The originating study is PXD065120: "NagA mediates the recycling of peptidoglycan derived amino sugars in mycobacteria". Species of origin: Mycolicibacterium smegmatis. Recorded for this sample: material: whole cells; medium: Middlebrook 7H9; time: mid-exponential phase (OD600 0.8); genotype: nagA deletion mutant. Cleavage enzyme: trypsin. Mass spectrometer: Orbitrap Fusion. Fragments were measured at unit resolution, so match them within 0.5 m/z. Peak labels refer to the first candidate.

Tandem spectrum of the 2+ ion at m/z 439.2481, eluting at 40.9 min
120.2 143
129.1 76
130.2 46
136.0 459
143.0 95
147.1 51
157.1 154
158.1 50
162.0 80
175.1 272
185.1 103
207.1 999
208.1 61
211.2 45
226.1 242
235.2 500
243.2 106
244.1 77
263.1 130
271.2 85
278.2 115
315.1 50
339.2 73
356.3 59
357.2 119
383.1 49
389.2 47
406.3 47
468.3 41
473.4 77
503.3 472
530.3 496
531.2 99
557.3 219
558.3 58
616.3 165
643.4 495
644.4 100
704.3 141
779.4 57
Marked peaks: 175.1 = y1 +R; 473.4 = y4 +GQI; 530.3 = y5 +G; 643.4 = y6 +L; 235.2 = b2 +SF; 157.1 = y1-H2O; 271.2 = y2-NH3; 207.1 = a2; 120.2 = immonium F; 531.2 = y5+i; 644.4 = y6+i
Putative peptide: SFLGGQIR (confidence 99%)
PTMs: none
Elemental formula: C39H64N12O11
Backbone bonds with an ion: 4 of 7
Neutral mass: 876.482 Da